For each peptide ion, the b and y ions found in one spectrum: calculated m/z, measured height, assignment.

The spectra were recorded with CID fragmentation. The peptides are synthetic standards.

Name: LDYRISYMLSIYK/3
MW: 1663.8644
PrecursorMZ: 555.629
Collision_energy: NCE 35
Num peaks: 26
229.12 8 b2
310.18 3 y2
312.19 3 y5++
374.70 23 b6++
377.71 6 y6++
423.26 6 y3
456.23 14 b7++
459.24 10 y7++
502.76 3 y8++
510.29 33 y4
521.75 14 b8++
548.28 3 b4
578.30 10 b9++
621.81 2 b10++
623.38 36 y5
637.35 6 y10++
661.37 5 b5
718.88 100 y11++
748.40 9 b6
754.42 23 y6
759.89 3 b12++
776.40 54 y12++
911.46 11 b7
917.48 8 y7
1004.51 2 y8
1042.50 6 b8

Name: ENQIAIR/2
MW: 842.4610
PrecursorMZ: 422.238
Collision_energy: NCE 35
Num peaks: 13
175.12 29 y1
244.09 12 b2
288.20 52 y2
300.70 12 y5++
357.72 4 y6++
359.24 100 y3
372.15 8 b3
472.32 26 y4
485.24 5 b4
556.27 3 b5
600.38 14 y5
669.36 4 b6
714.43 6 y6

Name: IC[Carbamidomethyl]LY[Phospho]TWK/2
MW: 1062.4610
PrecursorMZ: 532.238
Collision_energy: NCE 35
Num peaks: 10
274.12 30 b2
333.19 2 y2
387.21 6 b3
434.24 5 y3
475.70 37 y6++
630.24 3 b4
677.27 30 y4
790.35 100 y5
917.36 3 b6
950.38 16 y6

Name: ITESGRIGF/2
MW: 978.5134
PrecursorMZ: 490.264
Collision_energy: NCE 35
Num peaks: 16
166.09 6 y1
215.14 37 b2
223.11 8 y2
336.19 5 y3
344.18 4 b3
383.20 6 y7++
407.72 6 b8++
431.21 8 b4
433.72 17 y8++
549.31 21 y5
636.35 43 y6
644.34 7 b6
757.42 8 b7
765.39 100 y7
814.44 6 b8
866.44 17 y8

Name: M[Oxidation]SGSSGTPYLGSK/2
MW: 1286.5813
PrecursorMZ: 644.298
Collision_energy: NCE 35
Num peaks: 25
234.14 4 y2
235.07 21 b2
291.17 22 y3
292.10 10 b3
379.13 11 b4
404.25 16 y4
466.16 6 b5
498.75 2 y10++
523.18 4 b6
527.26 5 y11++
567.31 5 y5
570.78 6 y12++
624.23 17 b7
664.37 100 y6
721.28 1 b8
765.41 20 y7
822.44 71 y8
884.35 4 b9
909.47 55 y9
996.50 28 y10
997.43 19 b10
1053.52 39 y11
1054.45 17 b11
1140.55 6 y12
1141.48 7 b12

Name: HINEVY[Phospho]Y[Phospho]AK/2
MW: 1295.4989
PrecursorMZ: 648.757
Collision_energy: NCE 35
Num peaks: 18
251.15 28 b2
365.19 3 b3
461.18 6 y3
466.66 2 y6++
494.24 9 b4
523.69 2 y7++
540.19 2 b7++
575.70 4 b8++
580.23 6 y8++
593.30 14 b5
704.21 19 y4
803.28 18 y5
836.33 11 b6
932.32 1 y6
1046.36 100 y7
1079.36 8 b7
1150.40 24 b8
1159.45 16 y8